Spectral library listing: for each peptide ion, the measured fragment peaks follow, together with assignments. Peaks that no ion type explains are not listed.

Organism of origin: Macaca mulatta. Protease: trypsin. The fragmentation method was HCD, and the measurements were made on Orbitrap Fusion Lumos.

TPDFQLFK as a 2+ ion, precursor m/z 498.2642
101.071 2 imm(Q)
120.081 12 imm(F)
129.102 12 y1-H2O
130.086 10 y1-NH3
147.113 22 y1
171.113 23 a2
181.098 2 b2-H2O
185.092 7 internal PD-CO
199.108 11 b2
213.087 17 internal PD
235.108 4 internal DF-CO
242.150 2 internal QL
263.104 3 internal DF
276.135 5 internal FQ
276.171 3 y2-H2O
294.182 21 y2
296.125 3 b3-H2O
314.136 6 b3
360.157 5 internal PDF
389.220 5 internal FQL
391.163 11 internal DFQ
407.266 12 y3
433.210 2 a4
438.735 2 y7-H2O²⁺
443.195 1 b4-H2O
447.741 100 y7²⁺
461.207 2 b4
488.216 13 internal PDFQ
489.262 2 prec-H2O²⁺
504.247 7 internal DFQL
517.317 2 y4-H2O
518.301 4 y4-NH3
535.326 8 y4
571.253 3 b5-H2O
589.263 5 b5
601.300 11 internal PDFQL
674.353 2 a6
682.394 31 y5
684.336 4 b6-H2O
702.347 4 b6
748.367 5 internal PDFQLF
780.397 2 y6-NH3
797.420 73 y6
894.472 27 y7
Match probability: 99%

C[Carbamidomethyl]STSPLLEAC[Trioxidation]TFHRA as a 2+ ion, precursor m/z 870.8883
183.149 13 internal PL-CO
211.144 21 internal PL
246.156 56 y2
248.070 42 b2
324.230 15 internal PLL
331.108 39 b3-H2O
349.118 19 b3
383.216 91 y3
418.140 43 b4-H2O
530.283 100 y4
631.333 72 y5
653.312 21 y11²⁺
782.328 35 y6
853.366 52 y7
964.400 14 y8-H2O
982.407 42 y8
1095.491 42 y9
1305.627 65 y11
Match probability: 90%

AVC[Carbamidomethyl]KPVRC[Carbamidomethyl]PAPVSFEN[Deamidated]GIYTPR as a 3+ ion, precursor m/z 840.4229
169.133 16 internal PV-CO
171.112 13 b2
197.128 8 internal PV
255.144 6 y2-NH3
272.171 12 y2
284.160 8 internal PVS
289.133 48 internal C[Carbamidomethyl]K
331.143 25 b3
373.219 7 y3
534.775 6 b9²⁺
536.285 12 y4
556.296 14 b5
570.296 19 b10²⁺
618.822 13 b11²⁺
668.357 11 b12²⁺
681.351 16 internal PVRC[Carbamidomethyl]PA
690.848 8 y12²⁺
691.345 8 y12²⁺ 13C
706.390 80 y6
711.875 7 b13²⁺
783.720 6 y20³⁺
803.405 8 y7-H2O
811.464 5 b7
821.418 58 y7
849.928 6 b15²⁺
907.438 6 b16²⁺
932.454 6 y8-H2O
933.449 7 y8-H2O 13C
950.461 41 y8
971.491 8 b8
982.494 5 y17²⁺
1022.512 10 y18-NH3²⁺
1031.018 100 y18²⁺
1095.064 18 y19²⁺
1097.529 27 y9
1111.587 19 a10
1139.585 43 b10
1175.081 20 y20²⁺
1184.562 71 y10
1283.633 16 y11
1335.704 6 b12
1380.683 47 y12
Match probability: 99%

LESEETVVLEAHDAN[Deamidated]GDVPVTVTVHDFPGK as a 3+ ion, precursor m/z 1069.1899
169.133 24 internal VP-CO
197.129 14 internal VP
215.139 69 a2
217.083 18 internal ES
243.134 44 b2
298.176 13 internal PVT
301.188 44 y3
330.165 16 b3
346.126 15 internal ESE
400.163 11 internal HDF
448.255 26 y4
563.283 16 y5
570.240 10 b5-H2O
648.850 28 y12²⁺
671.297 11 b6-H2O
700.343 37 y6
887.434 12 b8
900.458 50 y8
999.521 17 y9
1100.571 58 y10
1160.055 27 y22²⁺
1209.610 15 y23²⁺
1210.104 26 y23²⁺ 13C
1278.666 13 y12-H2O
1296.690 100 y12
1482.220 18 y28²⁺
1567.808 19 y15
1682.836 15 y16
1810.783 21 b17
1909.855 18 b18
1910.870 24 b18 13C
Match probability: 95%

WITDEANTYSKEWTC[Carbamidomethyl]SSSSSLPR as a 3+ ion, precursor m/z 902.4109
159.092 29 imm(W)
175.120 4 y1
216.135 3 internal SK
217.082 4 internal TD
255.149 31 y2-NH3
272.176 100 y2
300.171 15 b2
346.125 4 internal TDE
385.256 2 y3
401.219 3 b3
417.162 3 internal TDEA
472.291 3 y4
559.321 5 y5
646.354 11 y6
733.385 13 y7
762.860 4 y13²⁺
806.368 4 y14²⁺
820.416 19 y8
887.903 5 y15²⁺
888.408 6 y15²⁺ 13C
938.425 4 y16²⁺
980.446 27 y9
995.454 8 y17²⁺
1030.967 8 y18²⁺
1064.460 3 y10-NH3
1081.495 36 y10
1086.486 3 y19-H2O²⁺
1095.487 8 y19²⁺
1144.504 3 y20-NH3²⁺
1153.008 6 y20²⁺
1181.520 3 b10
1194.524 5 y21-H2O²⁺
1203.526 41 y21²⁺
1260.070 6 y22²⁺
1267.573 29 y11
1396.616 25 y12
1438.645 3 b12
1524.709 7 y13
1611.743 14 y14
1774.799 6 y15
Match probability: 99%